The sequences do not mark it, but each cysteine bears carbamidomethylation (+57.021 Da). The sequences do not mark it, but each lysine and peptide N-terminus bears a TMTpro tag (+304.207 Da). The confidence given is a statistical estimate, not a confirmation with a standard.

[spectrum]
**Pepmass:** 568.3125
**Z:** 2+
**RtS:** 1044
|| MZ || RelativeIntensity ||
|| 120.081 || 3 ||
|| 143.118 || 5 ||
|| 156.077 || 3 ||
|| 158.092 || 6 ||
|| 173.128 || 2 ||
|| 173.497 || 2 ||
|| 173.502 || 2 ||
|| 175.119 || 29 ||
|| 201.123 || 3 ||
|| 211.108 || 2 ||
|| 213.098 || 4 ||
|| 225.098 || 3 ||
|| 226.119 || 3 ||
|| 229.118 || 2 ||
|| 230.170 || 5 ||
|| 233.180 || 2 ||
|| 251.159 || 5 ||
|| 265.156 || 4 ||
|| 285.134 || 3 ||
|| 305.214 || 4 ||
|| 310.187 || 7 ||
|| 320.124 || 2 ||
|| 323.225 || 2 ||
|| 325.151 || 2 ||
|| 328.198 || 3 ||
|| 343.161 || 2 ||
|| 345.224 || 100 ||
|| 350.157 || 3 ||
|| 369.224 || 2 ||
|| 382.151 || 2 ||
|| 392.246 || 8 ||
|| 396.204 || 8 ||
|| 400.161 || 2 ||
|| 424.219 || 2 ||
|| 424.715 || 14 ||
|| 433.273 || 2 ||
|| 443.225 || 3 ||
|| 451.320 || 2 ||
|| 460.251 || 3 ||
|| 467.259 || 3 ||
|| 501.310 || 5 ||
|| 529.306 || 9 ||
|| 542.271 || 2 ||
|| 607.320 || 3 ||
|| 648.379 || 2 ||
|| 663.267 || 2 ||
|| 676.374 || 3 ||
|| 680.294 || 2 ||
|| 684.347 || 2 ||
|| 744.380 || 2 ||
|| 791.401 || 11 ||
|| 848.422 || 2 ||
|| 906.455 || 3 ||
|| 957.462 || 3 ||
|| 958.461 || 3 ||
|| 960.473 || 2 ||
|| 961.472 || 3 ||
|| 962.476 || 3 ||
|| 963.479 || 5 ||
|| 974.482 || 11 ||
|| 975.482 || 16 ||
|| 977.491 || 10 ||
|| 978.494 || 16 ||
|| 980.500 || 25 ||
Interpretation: SHFDGIR
ID confidence: 0.99
Other candidates: none close
Modifications: only the fixed ones
Monoisotopic mass: 1134.6106 Da
Mass error: -0.2 ppm
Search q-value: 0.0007
Order not fixed by the main ion series: none
Annotation: 345.224 = y3, 175.119 = y1, 424.715 = b5++, 791.401 = b4, 529.306 = b2, 396.204 = b4++, 392.246 = b1, 158.092 = y1-NH3, 501.310 = a2, 305.214 = cleaved tag, 120.081 = imm F, 676.374 = b3, 328.198 = y3-NH3, 607.320 = y5, 285.134 = internal HF, 443.225 = y4-NH3, 460.251 = y4, 848.422 = b5, 400.161 = internal HFD, 320.124 = internal FDG, 648.379 = a3, 744.380 = y6

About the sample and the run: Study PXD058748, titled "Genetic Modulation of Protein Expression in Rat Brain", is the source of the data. Species of origin: Rattus norvegicus. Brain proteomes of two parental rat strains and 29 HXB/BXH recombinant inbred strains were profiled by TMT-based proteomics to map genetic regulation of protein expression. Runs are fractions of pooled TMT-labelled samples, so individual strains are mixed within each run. Sample conditions: material: whole brain. The protease used was trypsin. MS2 spectra: HCD, acquired on Orbitrap Fusion.